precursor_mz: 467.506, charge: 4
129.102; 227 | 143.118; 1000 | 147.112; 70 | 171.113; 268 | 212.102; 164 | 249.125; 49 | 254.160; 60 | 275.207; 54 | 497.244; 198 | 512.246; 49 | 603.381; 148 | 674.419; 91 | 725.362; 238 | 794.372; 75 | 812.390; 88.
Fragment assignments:
| m/z | ion |
|---|---|
| 129.102 | y1-H2O |
| 143.118 | a2 |
| 147.112 | y1 |
| 171.113 | b2 |
| 212.102 | PN internal |
| 254.160 | PR internal |
| 275.207 | y2 |
| 497.244 | PRQD internal |
| 512.246 | PNAGAT internal |
| 603.381 | y6 |
| 674.419 | y7 |
| 725.362 | PRQDID internal |
Leading candidate: AVPRQDIDSPNAGATVKK
Match confidence: 0.90
Share of listed intensity explained: 92%; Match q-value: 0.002; Residues the ladder does not order: A1-V2, P3-N11, G13-V16

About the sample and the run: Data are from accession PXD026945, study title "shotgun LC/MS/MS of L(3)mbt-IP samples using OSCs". Sample origin: Drosophila melanogaster. The sample: strain: ovarian somatic cells (OSC); material: nuclear extract; medium: Shields and Sang M3 insect medium with fly extract and FBS; extract: anti-L(3)mbt immunoprecipitate. Proteins were proteolysed with trypsin. Precursors were fragmented using HCD; instrument: Q Exactive Plus.